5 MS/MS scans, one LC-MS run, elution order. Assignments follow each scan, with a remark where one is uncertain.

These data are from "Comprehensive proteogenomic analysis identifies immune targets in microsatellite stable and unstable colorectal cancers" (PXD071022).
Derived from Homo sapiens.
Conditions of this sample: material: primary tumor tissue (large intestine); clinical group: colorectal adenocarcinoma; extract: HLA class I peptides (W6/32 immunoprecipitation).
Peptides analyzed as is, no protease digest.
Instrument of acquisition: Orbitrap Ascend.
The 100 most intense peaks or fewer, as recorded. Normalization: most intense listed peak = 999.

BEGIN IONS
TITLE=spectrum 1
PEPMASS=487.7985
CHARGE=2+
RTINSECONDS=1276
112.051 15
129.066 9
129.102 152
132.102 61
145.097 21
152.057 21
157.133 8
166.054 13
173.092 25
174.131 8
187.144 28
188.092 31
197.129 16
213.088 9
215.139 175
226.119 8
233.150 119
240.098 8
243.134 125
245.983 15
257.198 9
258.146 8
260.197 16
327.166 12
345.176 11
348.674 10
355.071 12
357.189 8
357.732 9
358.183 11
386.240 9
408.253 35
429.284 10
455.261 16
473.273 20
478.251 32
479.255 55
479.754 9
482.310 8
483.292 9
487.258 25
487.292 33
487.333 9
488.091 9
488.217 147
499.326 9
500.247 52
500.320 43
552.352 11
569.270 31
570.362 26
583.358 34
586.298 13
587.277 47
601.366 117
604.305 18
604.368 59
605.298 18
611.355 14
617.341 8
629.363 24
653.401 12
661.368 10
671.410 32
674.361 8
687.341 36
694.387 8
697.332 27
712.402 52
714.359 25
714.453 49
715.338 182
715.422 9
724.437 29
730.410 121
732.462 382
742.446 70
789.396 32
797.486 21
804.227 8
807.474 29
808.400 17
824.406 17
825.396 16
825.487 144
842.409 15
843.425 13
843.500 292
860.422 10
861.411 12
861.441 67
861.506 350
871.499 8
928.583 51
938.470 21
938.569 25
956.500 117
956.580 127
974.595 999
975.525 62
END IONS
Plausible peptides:
- IEKKATATI: secure
Calculated monoisotopic mass: 973.5808 Da
Precursor mass error: +1.7 ppm
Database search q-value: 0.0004
Residues the ladder does not order: none
Ion assignments:
| m/z | ion |
|---|---|
| 132.102 | y1 |
| 215.139 | a2 |
| 233.150 | y2 |
| 243.134 | b2 |
| 345.176 | internal ATAT |
| 357.732 | y7-H2O^2 |
| 386.240 | internal EKK |
| 429.284 | internal KKAT |
| 499.326 | b4 |
| 552.352 | b5-H2O |
| 570.362 | b5 |
| 604.368 | y6 |
| 653.401 | b6-H2O |
| 671.410 | b6 |
| 714.453 | y7-H2O |
| 724.437 | b7-H2O |
| 732.462 | y7 |
| 742.446 | b7 |
| 825.487 | b8-H2O |
| 843.500 | b8 |
| 861.506 | y8 |
| 974.595 | prec |

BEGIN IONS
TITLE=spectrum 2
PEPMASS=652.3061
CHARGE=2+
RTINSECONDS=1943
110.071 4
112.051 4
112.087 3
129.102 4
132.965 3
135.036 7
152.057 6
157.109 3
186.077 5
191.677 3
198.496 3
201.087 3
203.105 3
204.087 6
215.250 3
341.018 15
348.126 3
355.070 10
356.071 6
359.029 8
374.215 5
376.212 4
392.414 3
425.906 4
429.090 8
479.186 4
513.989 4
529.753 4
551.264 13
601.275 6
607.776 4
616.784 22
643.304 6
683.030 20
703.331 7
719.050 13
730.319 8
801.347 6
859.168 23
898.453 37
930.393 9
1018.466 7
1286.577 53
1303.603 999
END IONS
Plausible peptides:
- REWEEAERQA: uncertain
Ion assignments:
| m/z | ion |
|---|---|
| 112.087 | Imm-R-NH3 |
| 201.087 | y2-NH3 |
| 374.215 | y3 |
| 601.275 | b4 |
| 607.776 | b9^2 |
| 643.304 | prec-H2O^2 |
| 703.331 | y6 |
| 730.319 | b5 |
| 801.347 | b6 |
| 930.393 | b7 |
| 1018.466 | y8 |
| 1303.603 | prec |

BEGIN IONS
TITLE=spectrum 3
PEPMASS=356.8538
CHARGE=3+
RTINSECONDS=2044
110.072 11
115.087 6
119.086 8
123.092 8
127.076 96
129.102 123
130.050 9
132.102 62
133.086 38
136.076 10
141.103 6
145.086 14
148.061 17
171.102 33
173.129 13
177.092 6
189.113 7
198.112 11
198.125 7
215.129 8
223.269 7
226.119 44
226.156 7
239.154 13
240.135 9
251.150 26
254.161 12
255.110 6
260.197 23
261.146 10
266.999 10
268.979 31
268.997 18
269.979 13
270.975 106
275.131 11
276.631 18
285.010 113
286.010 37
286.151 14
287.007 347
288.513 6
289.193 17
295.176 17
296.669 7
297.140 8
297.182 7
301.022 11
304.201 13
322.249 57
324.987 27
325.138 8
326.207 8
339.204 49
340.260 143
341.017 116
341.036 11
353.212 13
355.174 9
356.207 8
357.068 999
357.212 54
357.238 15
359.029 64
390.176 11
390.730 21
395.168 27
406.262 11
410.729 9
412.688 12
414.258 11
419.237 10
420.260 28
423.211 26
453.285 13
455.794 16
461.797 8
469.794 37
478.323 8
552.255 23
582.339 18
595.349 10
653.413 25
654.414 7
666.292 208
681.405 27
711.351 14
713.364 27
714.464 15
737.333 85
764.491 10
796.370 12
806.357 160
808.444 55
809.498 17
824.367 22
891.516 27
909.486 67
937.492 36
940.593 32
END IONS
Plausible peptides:
- REHENASIL: secure
Calculated monoisotopic mass: 1067.5360 Da
Precursor mass error: +3.4 ppm
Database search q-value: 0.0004
Residues the ladder does not order: R1-E2
Ion assignments:
| m/z | ion |
|---|---|
| 110.072 | Imm-H |
| 132.102 | y1 |
| 276.631 | b4^2 |
| 286.151 | b2 |
| 325.138 | b5-NH3^2 |
| 412.688 | b7^2 |
| 423.211 | b3 |
| 552.255 | b4 |
| 666.292 | b5 |
| 737.333 | b6 |
| 796.370 | a7 |
| 806.357 | b7-H2O |
| 824.367 | b7 |

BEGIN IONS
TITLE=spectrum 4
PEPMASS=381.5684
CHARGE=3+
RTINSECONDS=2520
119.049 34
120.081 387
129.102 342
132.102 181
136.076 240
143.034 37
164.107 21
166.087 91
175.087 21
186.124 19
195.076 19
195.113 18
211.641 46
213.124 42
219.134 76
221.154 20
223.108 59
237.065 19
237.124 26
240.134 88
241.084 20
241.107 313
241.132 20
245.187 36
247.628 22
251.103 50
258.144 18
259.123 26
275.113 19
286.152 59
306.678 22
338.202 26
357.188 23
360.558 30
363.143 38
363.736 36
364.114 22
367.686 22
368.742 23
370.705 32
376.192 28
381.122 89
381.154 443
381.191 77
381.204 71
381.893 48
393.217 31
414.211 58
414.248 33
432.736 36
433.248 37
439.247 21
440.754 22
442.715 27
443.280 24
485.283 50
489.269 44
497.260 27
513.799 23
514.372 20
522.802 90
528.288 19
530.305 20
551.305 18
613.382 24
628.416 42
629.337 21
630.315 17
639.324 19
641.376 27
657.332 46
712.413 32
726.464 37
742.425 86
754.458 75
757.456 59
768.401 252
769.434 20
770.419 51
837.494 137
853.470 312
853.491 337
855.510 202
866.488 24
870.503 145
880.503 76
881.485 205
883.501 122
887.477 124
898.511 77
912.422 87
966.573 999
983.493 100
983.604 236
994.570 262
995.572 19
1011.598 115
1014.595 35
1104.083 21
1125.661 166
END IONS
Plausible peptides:
- KEKENRLLL: secure
Calculated monoisotopic mass: 1141.6819 Da
Precursor mass error: +1.3 ppm
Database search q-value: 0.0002
Residues the ladder does not order: none
Ion assignments:
| m/z | ion |
|---|---|
| 132.102 | y1 |
| 240.134 | b2-H2O |
| 245.187 | y2 |
| 258.144 | b2 |
| 393.217 | b6^2 |
| 440.754 | b7-H2O^2 |
| 443.280 | y7^2 |
| 514.372 | y4 |
| 628.416 | y5 |
| 757.456 | y6 |
| 768.401 | b6-NH3 |
| 880.503 | b7-H2O |
| 881.485 | b7-NH3 |
| 898.511 | b7 |
| 983.604 | a8 |
| 994.570 | b8-NH3 |
| 995.572 | b8-NH3+i |
| 1011.598 | b8 |
| 1014.595 | y8 |

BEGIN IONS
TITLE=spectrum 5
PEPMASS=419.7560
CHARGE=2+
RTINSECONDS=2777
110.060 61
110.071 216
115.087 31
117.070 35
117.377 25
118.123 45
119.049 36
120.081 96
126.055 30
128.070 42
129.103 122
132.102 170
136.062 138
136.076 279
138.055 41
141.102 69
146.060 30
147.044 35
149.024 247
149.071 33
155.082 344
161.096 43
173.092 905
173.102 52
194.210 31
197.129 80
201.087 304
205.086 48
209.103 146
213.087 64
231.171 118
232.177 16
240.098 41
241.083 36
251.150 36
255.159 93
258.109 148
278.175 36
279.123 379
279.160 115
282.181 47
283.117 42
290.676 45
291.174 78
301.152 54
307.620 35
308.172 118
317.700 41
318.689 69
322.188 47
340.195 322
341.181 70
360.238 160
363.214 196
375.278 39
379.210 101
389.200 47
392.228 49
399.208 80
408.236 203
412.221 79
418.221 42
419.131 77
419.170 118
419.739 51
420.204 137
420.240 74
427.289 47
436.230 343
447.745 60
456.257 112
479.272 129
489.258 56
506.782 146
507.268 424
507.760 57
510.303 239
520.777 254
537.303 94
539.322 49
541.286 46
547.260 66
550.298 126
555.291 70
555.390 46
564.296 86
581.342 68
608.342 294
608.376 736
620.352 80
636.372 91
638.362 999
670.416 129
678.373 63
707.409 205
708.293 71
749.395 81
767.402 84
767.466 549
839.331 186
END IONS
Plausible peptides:
- APDKPVVL: probable
Calculated monoisotopic mass: 837.4960 Da
Precursor mass error: +1.7 ppm
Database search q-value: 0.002
Residues the ladder does not order: P5-V6
Ion assignments:
| m/z | ion |
|---|---|
| 132.102 | y1 |
| 141.102 | a2 |
| 231.171 | y2 |
| 412.221 | b4 |
| 427.289 | y4 |
| 555.390 | y5 |
| 608.342 | b6 |
| 670.416 | y6 |
| 707.409 | b7 |
| 767.466 | y7 |
Probable second peptide in the scan: AEGAGLHAL (2+), giving b2 201.087, b3 258.109, y5 510.303, y6 581.342, y7 638.362, y8 767.402